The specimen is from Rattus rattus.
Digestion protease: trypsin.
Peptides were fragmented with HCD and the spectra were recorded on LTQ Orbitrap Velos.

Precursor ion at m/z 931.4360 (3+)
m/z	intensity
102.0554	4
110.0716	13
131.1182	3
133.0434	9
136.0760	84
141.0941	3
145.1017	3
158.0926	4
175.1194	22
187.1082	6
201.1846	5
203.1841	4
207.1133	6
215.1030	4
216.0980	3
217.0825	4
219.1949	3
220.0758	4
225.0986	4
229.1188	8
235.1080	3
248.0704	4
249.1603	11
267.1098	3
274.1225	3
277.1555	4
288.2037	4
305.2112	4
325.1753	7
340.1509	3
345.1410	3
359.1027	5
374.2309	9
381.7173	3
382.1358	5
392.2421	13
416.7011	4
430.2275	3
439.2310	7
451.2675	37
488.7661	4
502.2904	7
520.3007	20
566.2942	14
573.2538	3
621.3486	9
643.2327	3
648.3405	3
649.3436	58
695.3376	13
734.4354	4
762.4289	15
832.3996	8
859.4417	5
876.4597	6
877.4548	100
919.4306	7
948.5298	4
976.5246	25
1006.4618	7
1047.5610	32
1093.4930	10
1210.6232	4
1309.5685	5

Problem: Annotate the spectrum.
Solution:
y1: 175.1194
y2: 288.2037
y3: 451.2675
y4: 566.2942
y5: 695.3376
y6: 832.3996
y6^2+: 416.7011
y7: 919.4306
y8: 1006.4618
y9: 1093.4930
y11: 1309.5685
b1: 392.2421
b2: 520.3007
b3: 649.3436
b4: 762.4289
b5: 877.4548
b6: 976.5246
b7: 1047.5610
b8: 1210.6232
y1-NH3: 158.0926
b2-H2O: 502.2904
b5-H2O: 859.4417
a3: 621.3486
a4: 734.4354
a6: 948.5298
int. DV-CO: 187.1082
int. AY-CO: 207.1133
int. DV: 215.1030
int. SE: 217.0825
int. C[Carbamidomethyl]S-CO: 220.0758
int. SH: 225.0986
int. ID: 229.1188
int. AY: 235.1080
int. C[Carbamidomethyl]S: 248.0704
int. YI-CO: 249.1603
int. HE: 267.1098
int. IC[Carbamidomethyl]: 274.1225
int. YI: 277.1555
int. HED: 382.1358
immonium E: 102.0554
immonium H: 110.0716
immonium C(cam): 133.0434
immonium Y: 136.0760
whole tag: 305.2112

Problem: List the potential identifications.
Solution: [iTRAQ8plex]-SQEIDVAYIC[Carbamidomethyl]SESSSHEDYIR (confident, 99%)

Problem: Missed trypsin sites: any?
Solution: Zero.

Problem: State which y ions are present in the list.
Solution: y1, y2, y3, y4, y5, y6, y7, y8, y9 and y11.